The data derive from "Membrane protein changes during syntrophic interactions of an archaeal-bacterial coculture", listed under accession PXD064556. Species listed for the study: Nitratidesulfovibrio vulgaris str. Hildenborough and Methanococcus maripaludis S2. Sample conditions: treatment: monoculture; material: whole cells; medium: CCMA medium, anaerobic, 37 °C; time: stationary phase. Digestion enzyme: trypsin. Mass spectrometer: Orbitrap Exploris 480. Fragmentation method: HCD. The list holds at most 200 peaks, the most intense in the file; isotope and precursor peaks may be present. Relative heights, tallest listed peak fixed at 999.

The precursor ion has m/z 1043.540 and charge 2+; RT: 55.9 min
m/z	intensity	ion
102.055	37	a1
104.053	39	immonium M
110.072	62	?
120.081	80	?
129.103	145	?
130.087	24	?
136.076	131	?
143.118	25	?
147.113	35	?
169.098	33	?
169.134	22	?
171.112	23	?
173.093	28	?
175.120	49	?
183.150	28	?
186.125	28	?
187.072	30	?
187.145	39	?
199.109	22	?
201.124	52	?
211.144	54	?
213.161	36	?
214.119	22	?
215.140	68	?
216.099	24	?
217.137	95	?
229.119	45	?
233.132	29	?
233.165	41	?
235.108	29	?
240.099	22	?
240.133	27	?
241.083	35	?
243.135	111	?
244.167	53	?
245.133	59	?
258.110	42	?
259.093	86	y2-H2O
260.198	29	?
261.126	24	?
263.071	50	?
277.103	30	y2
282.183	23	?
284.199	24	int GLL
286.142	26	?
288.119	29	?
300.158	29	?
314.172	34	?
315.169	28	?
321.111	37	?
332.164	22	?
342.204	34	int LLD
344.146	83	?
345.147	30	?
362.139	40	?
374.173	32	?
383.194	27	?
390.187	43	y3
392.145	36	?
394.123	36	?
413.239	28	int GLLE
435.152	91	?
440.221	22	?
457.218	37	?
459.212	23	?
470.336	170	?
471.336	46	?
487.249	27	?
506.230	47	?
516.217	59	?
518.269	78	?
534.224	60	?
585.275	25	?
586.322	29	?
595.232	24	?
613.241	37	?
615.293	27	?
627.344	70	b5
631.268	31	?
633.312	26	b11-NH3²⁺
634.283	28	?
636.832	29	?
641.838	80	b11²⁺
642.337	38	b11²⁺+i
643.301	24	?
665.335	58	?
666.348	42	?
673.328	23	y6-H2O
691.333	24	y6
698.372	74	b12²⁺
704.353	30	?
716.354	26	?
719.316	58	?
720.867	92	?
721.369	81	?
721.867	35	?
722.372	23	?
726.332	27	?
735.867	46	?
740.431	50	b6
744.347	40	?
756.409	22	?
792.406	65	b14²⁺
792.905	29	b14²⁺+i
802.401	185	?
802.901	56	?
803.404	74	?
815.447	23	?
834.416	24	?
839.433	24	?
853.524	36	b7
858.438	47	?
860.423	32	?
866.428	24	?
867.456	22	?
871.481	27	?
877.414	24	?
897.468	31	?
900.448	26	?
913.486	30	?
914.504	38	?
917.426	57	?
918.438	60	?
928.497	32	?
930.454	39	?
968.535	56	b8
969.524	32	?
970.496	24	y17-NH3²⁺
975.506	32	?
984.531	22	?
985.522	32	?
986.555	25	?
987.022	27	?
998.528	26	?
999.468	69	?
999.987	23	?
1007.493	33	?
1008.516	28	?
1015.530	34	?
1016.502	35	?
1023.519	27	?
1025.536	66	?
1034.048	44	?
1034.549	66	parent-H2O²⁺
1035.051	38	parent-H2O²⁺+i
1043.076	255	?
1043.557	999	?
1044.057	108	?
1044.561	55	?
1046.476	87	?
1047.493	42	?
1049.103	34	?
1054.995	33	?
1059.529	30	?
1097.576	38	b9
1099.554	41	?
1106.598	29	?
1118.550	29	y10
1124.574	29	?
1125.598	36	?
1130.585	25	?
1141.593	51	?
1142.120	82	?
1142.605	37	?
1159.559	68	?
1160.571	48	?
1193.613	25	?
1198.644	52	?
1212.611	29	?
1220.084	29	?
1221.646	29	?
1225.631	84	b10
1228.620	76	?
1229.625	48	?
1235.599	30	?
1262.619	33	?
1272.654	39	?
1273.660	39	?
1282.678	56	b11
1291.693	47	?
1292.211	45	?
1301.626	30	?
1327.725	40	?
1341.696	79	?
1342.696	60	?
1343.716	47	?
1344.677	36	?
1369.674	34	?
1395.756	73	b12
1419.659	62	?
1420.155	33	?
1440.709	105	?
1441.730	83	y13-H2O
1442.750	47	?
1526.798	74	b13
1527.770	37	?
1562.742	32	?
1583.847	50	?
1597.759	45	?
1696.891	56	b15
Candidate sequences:
1) ERLLDILDEQGLMGLLEE: high, 98%
PTMs: none | Calculated mass: 2085.0664 Da | Intensity explained: 15% | Bond coverage: 12 of 17 | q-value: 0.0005 | Source protein: ATP/GTP-binding site motif A (P-loop):Small GTP-binding protein domain (MMP0901, Q6LYT6) | Residues: 328-345 | Stretches of unproven order: E1-D5